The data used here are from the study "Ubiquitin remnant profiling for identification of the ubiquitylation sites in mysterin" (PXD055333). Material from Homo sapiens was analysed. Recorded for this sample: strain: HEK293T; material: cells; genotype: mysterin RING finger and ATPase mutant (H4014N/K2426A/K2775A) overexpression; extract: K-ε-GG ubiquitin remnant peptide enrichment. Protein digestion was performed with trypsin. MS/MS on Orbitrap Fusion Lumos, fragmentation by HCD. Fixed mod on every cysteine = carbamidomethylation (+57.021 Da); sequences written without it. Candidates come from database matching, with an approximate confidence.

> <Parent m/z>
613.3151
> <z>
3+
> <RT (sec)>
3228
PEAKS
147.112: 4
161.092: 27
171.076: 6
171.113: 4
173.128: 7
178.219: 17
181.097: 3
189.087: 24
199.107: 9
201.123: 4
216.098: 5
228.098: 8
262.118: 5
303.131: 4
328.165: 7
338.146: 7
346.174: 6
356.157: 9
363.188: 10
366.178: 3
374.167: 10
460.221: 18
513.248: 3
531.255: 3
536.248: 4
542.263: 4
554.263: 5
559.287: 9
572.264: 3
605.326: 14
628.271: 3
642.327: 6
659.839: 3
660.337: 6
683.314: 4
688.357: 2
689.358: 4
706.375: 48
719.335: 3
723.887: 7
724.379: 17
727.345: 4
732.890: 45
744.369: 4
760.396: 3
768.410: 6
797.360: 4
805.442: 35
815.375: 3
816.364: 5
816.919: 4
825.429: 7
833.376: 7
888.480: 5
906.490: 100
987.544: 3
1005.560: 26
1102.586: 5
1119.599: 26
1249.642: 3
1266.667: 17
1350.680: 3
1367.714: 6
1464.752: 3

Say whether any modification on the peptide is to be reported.
Yes, this peptide has a diglycine remnant of ubiquitin on K14.

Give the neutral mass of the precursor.
It comes to 1836.923 Da, via (m/z − 1.00728) × 3.

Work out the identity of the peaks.
147.112 -> y(1)+ +K, 363.188 -> y(3)+ +TD, 605.326 -> y(4)+ +K(+114.04), 706.375 -> y(5)+ +T, 805.442 -> y(6)+ +V, 906.490 -> y(7)+ +T, 1005.560 -> y(8)+ +V, 1119.599 -> y(9)+ +N, 1266.667 -> y(10)+ +F, 1367.714 -> y(11)+ +T, 1464.752 -> y(12)+ +P, 732.890 -> y(12)++, 768.410 -> y(13)++ +A, 825.429 -> y(15)++ +GG, 189.087 -> b(2)+ +ST, 303.131 -> b(4)+ +GG, 374.167 -> b(5)+ +A, 572.264 -> b(7)+ +PT, 719.335 -> b(8)+ +F, 833.376 -> b(9)+ +N, 688.357 -> y(5)-H2O+, 888.480 -> y(7)-H2O+, 987.544 -> y(8)-H2O+, 1102.586 -> y(9)-NH3+, 1249.642 -> y(10)-NH3+, 1350.680 -> y(11)-NH3+, 723.887 -> y(12)-H2O++, 724.379 -> y(12)-NH3++, 816.919 -> y(15)-NH3++, 171.076 -> b(2)-H2O+, 228.098 -> b(3)-H2O+, 356.157 -> b(5)-H2O+, 554.263 -> b(7)-H2O+, 815.375 -> b(9)-H2O+, 816.364 -> b(9)-NH3+, 161.092 -> a(2)+, 346.174 -> a(5)+, 171.113 -> internal-PT-CO, 173.128 -> internal-VT-CO, 181.097 -> internal-PT-H2O, 199.107 -> internal-PT, 201.123 -> internal-VT, 216.098 -> internal-TGG, 262.118 -> internal-FN, 460.221 -> internal-PTFN, 559.287 -> internal-PTFNV, 660.337 -> internal-PTFNVT

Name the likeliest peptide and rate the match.
1) STGGAPTFNVTVTK(+114.04)TDK (prob. 99%)

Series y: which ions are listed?
y1, y3, y4, y5, y6, y7, y8, y9, y10, y11, y12, y13 and y15.

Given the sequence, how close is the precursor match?
theoretical_mz=613.3145; error=+0.9 ppm.

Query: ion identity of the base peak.
The peak at m/z 906.490 is assigned to y(7)+, which represents the last 7 residues (TVTKTDK), charge 1+.

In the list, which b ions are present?
b2, b4, b5, b7, b8 and b9.